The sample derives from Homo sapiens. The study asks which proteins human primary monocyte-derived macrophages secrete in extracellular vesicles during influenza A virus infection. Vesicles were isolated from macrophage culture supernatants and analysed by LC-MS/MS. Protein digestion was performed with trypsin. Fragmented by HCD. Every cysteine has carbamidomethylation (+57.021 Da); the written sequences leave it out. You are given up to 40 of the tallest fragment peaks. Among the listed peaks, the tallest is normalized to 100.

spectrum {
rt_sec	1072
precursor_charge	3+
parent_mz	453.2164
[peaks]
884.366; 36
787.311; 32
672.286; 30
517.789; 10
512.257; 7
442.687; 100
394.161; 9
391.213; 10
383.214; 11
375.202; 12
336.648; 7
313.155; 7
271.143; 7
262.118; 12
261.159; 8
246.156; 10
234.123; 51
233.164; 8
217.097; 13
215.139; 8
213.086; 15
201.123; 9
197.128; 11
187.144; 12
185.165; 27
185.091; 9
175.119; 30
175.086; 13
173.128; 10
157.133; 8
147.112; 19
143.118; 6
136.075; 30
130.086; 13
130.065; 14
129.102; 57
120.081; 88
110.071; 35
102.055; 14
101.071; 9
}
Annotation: y1 = 175.119, y2 = 246.156, y3 = 383.214, y4 = 512.257, y5 = 672.286, y5++ = 336.648, y6 = 787.311, y6++ = 394.161, y7 = 884.366, y7++ = 442.687, b2 = 262.118, b3 = 375.202, a2 = 234.123, int PD-CO = 185.091, int VP = 197.128, int PD = 213.086, int FL-CO = 233.164, int FL = 261.159, imm E = 102.055, imm H = 110.071, imm F = 120.081
Suggested sequence: NFLVPDCEHAR
P(correct): 99%
Calculated monoisotopic mass: 1356.6245 Da | Precursor error: +2.1 ppm | Backbone bonds with an ion: 9 of 10 | From protein: Interleukin-17 receptor A (IL17RA, Q96F46) | Observed mass: 1356.627 Da